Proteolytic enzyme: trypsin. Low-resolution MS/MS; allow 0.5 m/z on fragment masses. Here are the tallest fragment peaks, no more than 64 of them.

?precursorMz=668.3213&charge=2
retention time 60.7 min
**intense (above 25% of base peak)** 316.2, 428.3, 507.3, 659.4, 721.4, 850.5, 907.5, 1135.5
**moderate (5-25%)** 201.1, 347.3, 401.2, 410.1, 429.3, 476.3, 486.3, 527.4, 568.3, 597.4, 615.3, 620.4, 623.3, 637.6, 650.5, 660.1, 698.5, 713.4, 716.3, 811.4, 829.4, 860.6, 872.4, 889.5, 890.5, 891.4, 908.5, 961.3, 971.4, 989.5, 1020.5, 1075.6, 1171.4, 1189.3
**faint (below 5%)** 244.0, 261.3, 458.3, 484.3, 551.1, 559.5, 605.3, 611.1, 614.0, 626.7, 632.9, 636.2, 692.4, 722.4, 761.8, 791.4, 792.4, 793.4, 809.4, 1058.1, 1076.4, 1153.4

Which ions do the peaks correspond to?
[(347.3, "y3 +SLK"), (507.3, "y4 +C[Carbamidomethyl]"), (620.4, "y5 +I"), (721.4, "y6 +T"), (850.5, "y7 +E"), (907.5, "y8 +G"), (1020.5, "y9 +L"), (1135.5, "y10 +D"), (568.3, "y10++"), (632.9, "y11++ +E"), (201.1, "b2 +AE"), (316.2, "b3 +D"), (486.3, "b5 +LG"), (615.3, "b6 +E"), (716.3, "b7 +T"), (829.4, "b8 +I"), (989.5, "b9 +C[Carbamidomethyl]"), (1076.4, "b10 +S"), (889.5, "y8-H2O"), (597.4, "b6-H2O"), (811.4, "b8-H2O"), (971.4, "b9-H2O"), (401.2, "a4"), (458.3, "a5"), (961.3, "a9"), (659.4, "precursor-H2O++"), (722.4, "y6 iso1"), (908.5, "y8 iso1")]

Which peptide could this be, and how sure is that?
AEDLGETIC[Carbamidomethyl]SLK, 90%

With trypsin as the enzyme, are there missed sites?
No site was missed.

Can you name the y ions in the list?
y3, y4, y5, y6, y7, y8, y9, y10 and y11.

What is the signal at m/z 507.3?
Peak m/z 507.3 -> y4: the last 4 residues (CSLK), charge 1+.

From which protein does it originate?
Kinesin-like protein KIFC2 (Kifc2, O08672, Mus musculus), residues 713 to 724 (shared; other genes: 1).